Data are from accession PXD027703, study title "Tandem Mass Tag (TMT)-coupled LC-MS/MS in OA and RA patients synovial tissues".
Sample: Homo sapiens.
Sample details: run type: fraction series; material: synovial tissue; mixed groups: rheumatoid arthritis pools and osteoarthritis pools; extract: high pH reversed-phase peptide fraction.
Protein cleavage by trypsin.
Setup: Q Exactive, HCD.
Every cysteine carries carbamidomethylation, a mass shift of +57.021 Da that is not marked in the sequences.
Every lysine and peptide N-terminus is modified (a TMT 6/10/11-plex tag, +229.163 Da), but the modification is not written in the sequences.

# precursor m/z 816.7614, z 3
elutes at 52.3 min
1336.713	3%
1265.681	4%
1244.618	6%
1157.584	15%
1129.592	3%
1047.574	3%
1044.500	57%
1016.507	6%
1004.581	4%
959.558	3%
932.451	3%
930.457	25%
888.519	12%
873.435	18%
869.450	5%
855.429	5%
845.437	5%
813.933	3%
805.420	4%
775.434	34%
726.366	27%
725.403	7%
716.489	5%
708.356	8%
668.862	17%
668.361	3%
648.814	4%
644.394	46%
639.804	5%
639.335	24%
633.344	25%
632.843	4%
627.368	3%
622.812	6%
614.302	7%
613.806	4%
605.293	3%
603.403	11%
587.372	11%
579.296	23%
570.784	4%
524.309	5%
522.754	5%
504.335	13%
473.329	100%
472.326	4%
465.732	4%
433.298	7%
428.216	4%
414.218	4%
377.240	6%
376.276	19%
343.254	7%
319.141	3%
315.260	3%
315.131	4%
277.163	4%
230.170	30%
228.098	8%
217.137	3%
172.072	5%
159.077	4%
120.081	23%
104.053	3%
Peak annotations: 376.28: y1 +K | 473.33: y2 +P | 587.37: y3 +N | 644.39: y4 +G | 775.43: y5 +M | 888.52: y6 +I | 959.56: y7 +A | 377.24: b1 +F | 524.31: b2 +F | 639.34: b3 +D | 726.37: b4 +S | 873.44: b5 +F | 930.46: b6 +G | 1044.50: b7 +N | 1157.58: b8 +L | 1244.62: b9 +S | 627.37: y4-17 | 708.36: b4-18 | 855.43: b5-18 | 845.44: a5 | 1016.51: a7 | 1129.59: a8 | 159.08: int(SA) | 172.07: int(GN) | 319.14: int(FGN) | 104.05: Imm-M | 120.08: Imm-F | 230.17: whole tag
Putative peptide: FFDSFGNLSSASAIMGNPK
Est. probability: 99%
Calculated mass: 2447.2561 Da | Bonds covered: 16 of 18 | Measured neutral mass: 2447.262 Da